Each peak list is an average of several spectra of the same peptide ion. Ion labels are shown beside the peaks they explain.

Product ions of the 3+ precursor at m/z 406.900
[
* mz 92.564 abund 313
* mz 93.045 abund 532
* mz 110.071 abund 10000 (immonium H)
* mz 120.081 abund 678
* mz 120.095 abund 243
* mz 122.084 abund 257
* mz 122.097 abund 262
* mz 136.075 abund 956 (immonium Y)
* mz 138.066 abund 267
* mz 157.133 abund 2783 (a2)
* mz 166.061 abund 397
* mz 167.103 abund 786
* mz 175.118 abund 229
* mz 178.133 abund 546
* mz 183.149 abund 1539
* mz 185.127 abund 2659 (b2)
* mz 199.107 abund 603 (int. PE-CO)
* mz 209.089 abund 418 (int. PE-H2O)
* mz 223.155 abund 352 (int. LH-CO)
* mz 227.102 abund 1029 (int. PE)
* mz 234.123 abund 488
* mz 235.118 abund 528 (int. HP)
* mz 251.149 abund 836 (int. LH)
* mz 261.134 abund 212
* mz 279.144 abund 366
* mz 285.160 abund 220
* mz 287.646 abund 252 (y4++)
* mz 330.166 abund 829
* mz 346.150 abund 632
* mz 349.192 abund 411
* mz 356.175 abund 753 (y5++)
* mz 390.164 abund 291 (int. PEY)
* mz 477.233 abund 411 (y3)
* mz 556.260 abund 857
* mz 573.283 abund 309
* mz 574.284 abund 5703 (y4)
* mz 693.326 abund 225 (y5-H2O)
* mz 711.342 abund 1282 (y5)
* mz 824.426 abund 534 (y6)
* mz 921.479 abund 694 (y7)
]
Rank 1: LALPLHPEYR(+10)
Match confidence: 99%
Formula: C51[13C]6H89N11[15N]4O14; Matched intensity: 75%; Bond coverage: 6 of 9

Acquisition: organism=Escherichia coli. The method of fragmentation was HCD.